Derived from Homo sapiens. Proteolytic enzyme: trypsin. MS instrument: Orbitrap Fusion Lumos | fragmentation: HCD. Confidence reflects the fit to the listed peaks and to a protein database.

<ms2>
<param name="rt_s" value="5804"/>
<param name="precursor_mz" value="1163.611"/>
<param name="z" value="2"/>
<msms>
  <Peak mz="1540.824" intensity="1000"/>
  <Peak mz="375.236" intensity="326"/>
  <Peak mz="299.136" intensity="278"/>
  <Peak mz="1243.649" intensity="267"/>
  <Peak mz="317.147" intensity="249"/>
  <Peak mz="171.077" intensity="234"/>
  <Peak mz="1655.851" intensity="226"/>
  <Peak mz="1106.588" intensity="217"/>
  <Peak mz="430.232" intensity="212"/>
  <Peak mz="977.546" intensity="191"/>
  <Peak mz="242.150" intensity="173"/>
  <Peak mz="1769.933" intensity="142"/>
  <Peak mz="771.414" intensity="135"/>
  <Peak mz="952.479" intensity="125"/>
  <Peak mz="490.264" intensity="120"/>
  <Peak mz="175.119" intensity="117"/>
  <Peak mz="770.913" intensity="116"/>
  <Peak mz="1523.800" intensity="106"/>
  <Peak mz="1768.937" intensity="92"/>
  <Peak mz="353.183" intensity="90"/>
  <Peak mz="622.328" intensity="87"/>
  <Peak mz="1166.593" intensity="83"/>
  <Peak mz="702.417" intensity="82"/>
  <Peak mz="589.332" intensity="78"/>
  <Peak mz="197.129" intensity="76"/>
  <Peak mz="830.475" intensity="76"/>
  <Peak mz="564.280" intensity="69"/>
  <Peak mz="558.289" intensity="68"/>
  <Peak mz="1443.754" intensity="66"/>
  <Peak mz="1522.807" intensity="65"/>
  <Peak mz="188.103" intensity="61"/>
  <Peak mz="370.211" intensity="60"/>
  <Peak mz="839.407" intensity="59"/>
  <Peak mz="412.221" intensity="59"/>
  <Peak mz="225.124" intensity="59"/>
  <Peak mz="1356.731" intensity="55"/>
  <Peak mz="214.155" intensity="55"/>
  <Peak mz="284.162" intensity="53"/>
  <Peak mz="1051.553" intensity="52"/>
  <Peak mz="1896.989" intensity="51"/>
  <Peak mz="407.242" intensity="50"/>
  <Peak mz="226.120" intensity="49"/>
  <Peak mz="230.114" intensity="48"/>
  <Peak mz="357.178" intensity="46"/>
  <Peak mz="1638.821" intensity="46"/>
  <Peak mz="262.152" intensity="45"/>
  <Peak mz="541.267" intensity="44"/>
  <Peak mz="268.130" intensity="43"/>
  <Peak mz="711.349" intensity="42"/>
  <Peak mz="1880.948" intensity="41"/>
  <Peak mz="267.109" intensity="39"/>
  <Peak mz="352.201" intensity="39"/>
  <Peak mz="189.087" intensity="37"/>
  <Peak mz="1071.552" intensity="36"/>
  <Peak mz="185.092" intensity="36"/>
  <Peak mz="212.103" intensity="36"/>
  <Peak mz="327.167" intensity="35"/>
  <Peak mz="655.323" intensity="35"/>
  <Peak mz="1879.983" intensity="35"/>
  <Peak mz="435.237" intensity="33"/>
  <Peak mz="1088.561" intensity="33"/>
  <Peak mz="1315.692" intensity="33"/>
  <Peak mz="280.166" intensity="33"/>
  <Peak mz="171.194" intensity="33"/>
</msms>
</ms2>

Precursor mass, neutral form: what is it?
2325.207 Da; that is (m/z − 1.00728) times 2.

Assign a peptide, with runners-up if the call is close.
STQLQIDPSLHEFQLVDLSR
Estimated confidence: 99%

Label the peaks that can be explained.
171.077 -> b(2)-H2O | 175.119 -> y(1) | 185.092 -> internal PS | 189.087 -> b(2) | 212.103 -> internal TQ-H2O | 214.155 -> internal QL-CO | 230.114 -> internal TQ | 242.150 -> internal QL | 262.152 -> y(2) | 267.109 -> internal HE | 299.136 -> b(3)-H2O | 317.147 -> b(3) | 357.178 -> internal QID | 370.211 -> internal QLQ | 375.236 -> y(3) | 412.221 -> b(4)-H2O | 430.232 -> b(4) | 435.237 -> internal PSLH | 490.264 -> y(4) | 541.267 -> b(5)-NH3 | 558.289 -> b(5) | 564.280 -> internal PSLHE | 589.332 -> y(5) | 622.328 -> y(10)^2 | 702.417 -> y(6) | 711.349 -> internal PSLHEF | 770.913 -> y(13)^2 | 771.414 -> y(13)^2+i | 830.475 -> y(7) | 952.479 -> b(9)-H2O | 977.546 -> y(8) | 1106.588 -> y(9) | 1243.649 -> y(10) | 1356.731 -> y(11) | 1443.754 -> y(12) | 1522.807 -> y(13)-H2O | 1523.800 -> y(13)-NH3 | 1540.824 -> y(13) | 1638.821 -> y(14)-NH3 | 1655.851 -> y(14) | 1768.937 -> y(15) | 1769.933 -> y(15)+i | 1896.989 -> y(16)